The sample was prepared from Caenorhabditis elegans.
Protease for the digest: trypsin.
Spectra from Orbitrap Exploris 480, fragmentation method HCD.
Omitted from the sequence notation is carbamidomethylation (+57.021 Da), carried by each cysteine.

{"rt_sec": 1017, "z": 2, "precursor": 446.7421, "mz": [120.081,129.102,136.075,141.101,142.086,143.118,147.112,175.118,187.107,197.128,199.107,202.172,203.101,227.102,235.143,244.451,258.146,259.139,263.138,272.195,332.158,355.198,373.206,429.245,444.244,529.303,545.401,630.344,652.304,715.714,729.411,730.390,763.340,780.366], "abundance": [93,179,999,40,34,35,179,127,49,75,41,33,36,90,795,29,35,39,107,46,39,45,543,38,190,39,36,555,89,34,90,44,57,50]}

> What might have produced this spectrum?
* YVSVAPEK (firm, 98%)

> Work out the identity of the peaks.
ion	m/z
imm(Y)	136.075
a2	235.143
y6	630.344
y3	373.206
y4	444.244
y1-H2O	129.102
y1	147.112
b2	263.138
int(PE)	227.102
y7	729.411
int(VS)	187.107
y3-H2O	355.198
int(PE-CO)	199.107
b3-H2O	332.158
y2-H2O	258.146

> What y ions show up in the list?
y1, y3, y4, y6 and y7.

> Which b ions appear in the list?
b2.

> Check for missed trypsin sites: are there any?
No site was missed.

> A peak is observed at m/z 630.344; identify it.
Peak m/z 630.344 -> y6: the last 6 residues (SVAPEK), charge 1+.